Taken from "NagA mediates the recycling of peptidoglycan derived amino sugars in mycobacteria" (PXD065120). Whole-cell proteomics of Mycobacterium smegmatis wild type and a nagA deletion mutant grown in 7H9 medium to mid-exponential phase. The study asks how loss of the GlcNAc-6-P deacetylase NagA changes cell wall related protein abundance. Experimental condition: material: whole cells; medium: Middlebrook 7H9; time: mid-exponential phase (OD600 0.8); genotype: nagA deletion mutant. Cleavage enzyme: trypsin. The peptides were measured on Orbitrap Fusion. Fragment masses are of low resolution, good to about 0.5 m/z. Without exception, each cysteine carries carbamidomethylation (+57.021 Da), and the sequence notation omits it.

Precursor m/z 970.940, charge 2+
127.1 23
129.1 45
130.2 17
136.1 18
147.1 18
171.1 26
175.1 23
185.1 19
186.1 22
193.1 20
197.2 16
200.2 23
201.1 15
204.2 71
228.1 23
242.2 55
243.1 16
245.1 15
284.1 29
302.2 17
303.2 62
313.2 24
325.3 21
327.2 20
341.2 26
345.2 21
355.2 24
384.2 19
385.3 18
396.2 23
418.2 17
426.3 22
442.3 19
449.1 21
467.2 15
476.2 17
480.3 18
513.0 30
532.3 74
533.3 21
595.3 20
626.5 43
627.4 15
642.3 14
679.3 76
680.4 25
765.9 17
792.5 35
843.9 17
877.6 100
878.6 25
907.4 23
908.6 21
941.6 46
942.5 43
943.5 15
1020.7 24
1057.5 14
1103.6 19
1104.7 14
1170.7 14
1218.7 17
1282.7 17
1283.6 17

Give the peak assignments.
* 679.3 = y7
* 532.3 = y6
* 204.2 = y2
* 303.2 = y3
* 129.1 = y1-H2O
* 792.5 = y8
* 284.1 = b3-H2O
* 341.2 = b4-H2O
* 680.4 = y7 13C
* 907.4 = y9
* 127.1 = a2
* 186.1 = y2-H2O
* 533.3 = y6 13C
* 147.1 = y1
* 418.2 = y4
* 302.2 = b3
* 1282.7 = y12
* 642.3 = b7-NH3

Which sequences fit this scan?
GPM[Oxidation]GTAQDM[Oxidation]LDLFGGDVGK 99%

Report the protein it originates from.
Adenylosuccinate lyase (purB, A0R4I6), residues 190 to 208.

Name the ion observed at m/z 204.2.
m/z 204.2 is labelled y2, which refers to the last 2 residues (GK), charge 1+.

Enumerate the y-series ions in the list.
y1, y2, y3, y4, y6, y7, y8, y9 and y12.